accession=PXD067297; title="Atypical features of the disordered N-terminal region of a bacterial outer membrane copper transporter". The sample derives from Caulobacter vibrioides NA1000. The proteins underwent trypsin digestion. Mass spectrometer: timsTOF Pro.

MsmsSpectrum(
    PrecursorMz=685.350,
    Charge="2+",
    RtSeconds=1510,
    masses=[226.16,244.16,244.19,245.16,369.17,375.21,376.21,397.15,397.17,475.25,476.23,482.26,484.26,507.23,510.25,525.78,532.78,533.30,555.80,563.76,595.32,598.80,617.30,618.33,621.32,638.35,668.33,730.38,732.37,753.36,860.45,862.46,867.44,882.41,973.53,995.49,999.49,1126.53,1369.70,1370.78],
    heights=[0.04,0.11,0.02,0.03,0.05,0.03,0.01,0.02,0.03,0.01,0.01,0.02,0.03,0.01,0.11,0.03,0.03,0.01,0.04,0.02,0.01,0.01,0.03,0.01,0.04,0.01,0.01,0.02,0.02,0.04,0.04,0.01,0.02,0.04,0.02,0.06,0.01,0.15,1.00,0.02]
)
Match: GAMHLKDELMPK
Estimated confidence: very high
Monoisotopic mass: 1368.6894 Da | Bond coverage: 9 of 11 | Measured neutral mass: 1368.685 Da | Order not shown by the fragments: G1-A2, P11-K12
Ions assigned: y2-H2O 226.16, y2 244.16, a4 369.17, y3 375.21, b4 397.17, a5 482.26, b5 510.25, y9²⁺ 555.80, b10²⁺ 563.76, y10²⁺ 621.32, b6 638.35, y6 732.37, b7 753.36, y7 860.45, b8 882.41, y8 973.53, b9 995.49, b10 1126.53, precursor 1369.70